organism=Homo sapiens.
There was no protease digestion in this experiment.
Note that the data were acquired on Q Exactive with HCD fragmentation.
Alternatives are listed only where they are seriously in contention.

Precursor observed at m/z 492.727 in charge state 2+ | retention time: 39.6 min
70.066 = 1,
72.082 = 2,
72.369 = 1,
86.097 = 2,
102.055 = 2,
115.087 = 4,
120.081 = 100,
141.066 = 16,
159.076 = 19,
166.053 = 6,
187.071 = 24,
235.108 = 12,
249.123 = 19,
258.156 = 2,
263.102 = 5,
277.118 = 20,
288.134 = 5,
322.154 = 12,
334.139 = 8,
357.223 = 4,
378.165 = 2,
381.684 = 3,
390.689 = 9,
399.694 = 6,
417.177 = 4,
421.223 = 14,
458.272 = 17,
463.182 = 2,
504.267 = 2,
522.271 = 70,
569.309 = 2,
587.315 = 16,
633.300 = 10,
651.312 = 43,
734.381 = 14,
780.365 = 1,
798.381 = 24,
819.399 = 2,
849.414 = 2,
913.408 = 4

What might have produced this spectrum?
ADFETVRM(+15.99) (99%)

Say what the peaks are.
120.081 immonium F; 522.271 y4; 651.312 y5; 798.381 y6; 187.071 b2; 277.118 internal-FE; 159.076 a2; 249.123 internal-FE-CO; 458.272 y4-CH4SO; 587.315 y5-CH4SO; 421.223 y3; 734.381 y6-CH4SO; 235.108 internal-DF-CO; 322.154 y2; 633.300 y5-H2O; 390.689 y6-H2O²⁺; 334.139 b3; 166.053 y1; 399.694 y6²⁺; 263.102 internal-DF; 913.408 y7; 357.223 y3-CH4SO; 849.414 y7-CH4SO; 258.156 y2-CH4SO; 72.082 immonium V; 819.399 b7; 102.055 immonium E; 378.165 internal-FET; 463.182 b4; 780.365 y6-H2O

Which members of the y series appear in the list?
y1, y2, y3, y4, y5, y6 and y7.

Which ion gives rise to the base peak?
Peak at m/z 120.081, assigned immonium F: the immonium ion of phenylalanine.